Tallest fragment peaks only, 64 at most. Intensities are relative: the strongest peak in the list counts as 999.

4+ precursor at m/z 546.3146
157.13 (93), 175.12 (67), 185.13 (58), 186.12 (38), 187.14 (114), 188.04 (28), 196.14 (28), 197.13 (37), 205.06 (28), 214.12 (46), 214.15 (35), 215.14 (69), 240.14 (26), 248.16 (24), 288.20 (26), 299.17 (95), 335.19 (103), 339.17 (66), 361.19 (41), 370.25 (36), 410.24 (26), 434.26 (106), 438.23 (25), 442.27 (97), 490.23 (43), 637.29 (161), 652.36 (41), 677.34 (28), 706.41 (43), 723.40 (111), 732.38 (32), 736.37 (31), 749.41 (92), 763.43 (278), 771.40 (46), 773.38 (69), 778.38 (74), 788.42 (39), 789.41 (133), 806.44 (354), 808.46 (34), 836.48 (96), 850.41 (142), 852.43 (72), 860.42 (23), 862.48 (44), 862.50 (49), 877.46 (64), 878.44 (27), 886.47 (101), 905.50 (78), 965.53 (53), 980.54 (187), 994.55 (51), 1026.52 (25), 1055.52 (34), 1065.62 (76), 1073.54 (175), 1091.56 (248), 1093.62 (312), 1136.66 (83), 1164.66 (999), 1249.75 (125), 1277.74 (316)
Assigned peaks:
mz,ion
248.16,y2
335.19,y3
434.26,y4
749.41,y7
806.44,y8
905.50,y9
185.13,b2
442.27,b4
994.55,b9
1093.62,b10
1164.66,b11
1277.74,b12
732.38,y7-NH3
788.42,y8-H2O
789.41,y8-NH3
862.48,y17-NH3 2+
157.13,a2
1065.62,a10
1136.66,a11
1249.75,a12
214.12,int. VGG
652.36,int. PARPMV
Potential peptides: {"ALKEPARPMVAIVGGSK[Carbamyl]VSTK": "90%"}
Elemental formula: C95H168N28O28S
Precursor mass error: -0.5 ppm
Explained intensity: 52%
Bonds covered: 11 of 20
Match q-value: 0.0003
Source protein: Phosphoglycerate kinase (pgk, A0A6S5JWX2)
Organism: Enterobacter cloacae

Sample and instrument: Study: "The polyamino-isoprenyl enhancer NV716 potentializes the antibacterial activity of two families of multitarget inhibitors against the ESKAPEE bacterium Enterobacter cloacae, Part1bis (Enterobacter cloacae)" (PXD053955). Species sampled: Enterobacter cloacae. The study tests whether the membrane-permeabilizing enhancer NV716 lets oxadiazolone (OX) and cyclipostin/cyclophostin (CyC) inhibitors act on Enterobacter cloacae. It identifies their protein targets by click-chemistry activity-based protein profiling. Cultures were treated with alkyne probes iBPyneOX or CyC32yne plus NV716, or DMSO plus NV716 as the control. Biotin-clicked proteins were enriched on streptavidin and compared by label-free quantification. Sample details: strain: ATCC 23355; material: cell lysate; extract: streptavidin enrichment of click-labelled proteins. The protein sample was treated with trypsin for digestion. Which instrument? Q Exactive Plus. Peaks come from MaxQuant's processed lists, in which most multiply charged fragments are given as 1+.